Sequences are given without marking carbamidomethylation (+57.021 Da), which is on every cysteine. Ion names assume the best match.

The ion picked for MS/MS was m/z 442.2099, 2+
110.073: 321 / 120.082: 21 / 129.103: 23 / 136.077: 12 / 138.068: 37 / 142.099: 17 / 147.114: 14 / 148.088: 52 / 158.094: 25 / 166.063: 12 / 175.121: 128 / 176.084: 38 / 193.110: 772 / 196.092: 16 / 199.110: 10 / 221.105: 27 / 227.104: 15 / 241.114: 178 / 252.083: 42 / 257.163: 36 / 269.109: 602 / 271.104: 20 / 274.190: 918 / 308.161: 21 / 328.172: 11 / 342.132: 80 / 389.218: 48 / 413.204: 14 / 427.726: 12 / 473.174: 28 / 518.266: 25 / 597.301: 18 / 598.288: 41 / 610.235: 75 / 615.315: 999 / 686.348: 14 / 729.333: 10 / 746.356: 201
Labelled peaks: 175.121 y1+, 274.190 y2+, 389.218 y3+, 518.266 y4+, 615.315 y5+, 308.161 y5++, 746.356 y6+, 269.109 b2+, 610.235 b5+, 158.094 y1-NH3+, 257.163 y2-NH3+, 597.301 y5-H2O+, 598.288 y5-NH3+, 729.333 y6-NH3+, 241.114 a2+, 199.110 internal-PE-CO, 227.104 internal-PE, 342.132 internal-PED, 473.174 internal-MPED, 110.073 immonium H
ID: HMPEDVR (0.99)
PTMs: none; Formula: C36H58N12O12S; Calculated mass: 882.4018 Da; Precursor mass error: +3.9 ppm; Share of listed intensity explained: 77%; Bond coverage: 6 of 6; Protein: Carbohydrate sulfotransferase 9 (CHST9, Q7L1S5); Residues: 85-91; Taxon: Homo sapiens

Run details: The sample was sourced from Homo sapiens. Fragmentation type: HCD.